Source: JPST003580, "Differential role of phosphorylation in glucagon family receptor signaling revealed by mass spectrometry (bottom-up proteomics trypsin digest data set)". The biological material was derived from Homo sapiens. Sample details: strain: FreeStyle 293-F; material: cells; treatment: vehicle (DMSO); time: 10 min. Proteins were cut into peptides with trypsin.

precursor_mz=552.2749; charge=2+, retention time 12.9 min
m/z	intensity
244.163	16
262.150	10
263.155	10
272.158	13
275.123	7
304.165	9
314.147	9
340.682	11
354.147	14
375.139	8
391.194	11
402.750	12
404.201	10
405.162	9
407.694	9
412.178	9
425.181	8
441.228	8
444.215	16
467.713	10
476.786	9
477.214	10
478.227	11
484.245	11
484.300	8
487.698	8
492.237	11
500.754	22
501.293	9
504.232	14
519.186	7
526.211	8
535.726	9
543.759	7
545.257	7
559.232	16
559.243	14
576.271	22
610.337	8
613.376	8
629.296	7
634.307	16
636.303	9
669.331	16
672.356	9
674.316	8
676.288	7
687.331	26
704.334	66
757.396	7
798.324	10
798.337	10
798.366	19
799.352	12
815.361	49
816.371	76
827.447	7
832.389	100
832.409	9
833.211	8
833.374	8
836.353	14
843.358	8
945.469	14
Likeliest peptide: [Carbamidomethyl]-TLQQNAESR (80%)
Observed mass: 1102.535 Da
Peak identities: 244.163 a2, 262.150 y2, 272.158 b2, 314.147 internal QNA, 391.194 y3, 407.694 y7-H2O(2+), 444.215 y4-H2O, 543.759 p-NH3(2+), 559.243 y5-NH3, 576.271 y5, 704.334 y6, 815.361 y7-NH3, 832.389 y7, 945.469 y8